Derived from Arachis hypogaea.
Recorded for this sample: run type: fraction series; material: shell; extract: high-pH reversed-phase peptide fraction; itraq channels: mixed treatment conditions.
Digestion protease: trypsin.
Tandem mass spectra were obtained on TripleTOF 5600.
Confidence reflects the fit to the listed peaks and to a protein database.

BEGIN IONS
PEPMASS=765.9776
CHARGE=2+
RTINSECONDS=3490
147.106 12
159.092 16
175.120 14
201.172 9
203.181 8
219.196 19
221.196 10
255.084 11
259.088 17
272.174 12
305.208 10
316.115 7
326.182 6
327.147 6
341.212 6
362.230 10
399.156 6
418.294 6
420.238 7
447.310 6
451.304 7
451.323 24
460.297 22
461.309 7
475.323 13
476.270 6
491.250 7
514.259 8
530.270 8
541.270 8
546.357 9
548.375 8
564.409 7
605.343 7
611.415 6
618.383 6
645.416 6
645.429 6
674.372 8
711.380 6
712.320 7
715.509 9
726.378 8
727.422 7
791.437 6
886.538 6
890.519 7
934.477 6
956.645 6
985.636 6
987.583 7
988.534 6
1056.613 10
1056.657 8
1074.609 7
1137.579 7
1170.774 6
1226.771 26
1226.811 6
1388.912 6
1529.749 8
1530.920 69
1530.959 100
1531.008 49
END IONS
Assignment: [iTRAQ8plex]-GIAVVVLDALTR (90%)
Mods: an iTRAQ 8-plex tag on the N-terminus | Formula: C62[13C]7H123N18[15N]O19 | Intensity explained: 26% | Backbone bonds with an ion: 7 of 11 | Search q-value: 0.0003
Identified fragments: 1530.959 -> precursor, 460.297 -> y4, 175.120 -> y1, 475.323 -> b2, 362.230 -> b1, 546.357 -> b3, 1056.657 -> y10, 645.429 -> b4, 956.645 -> b7, 886.538 -> y8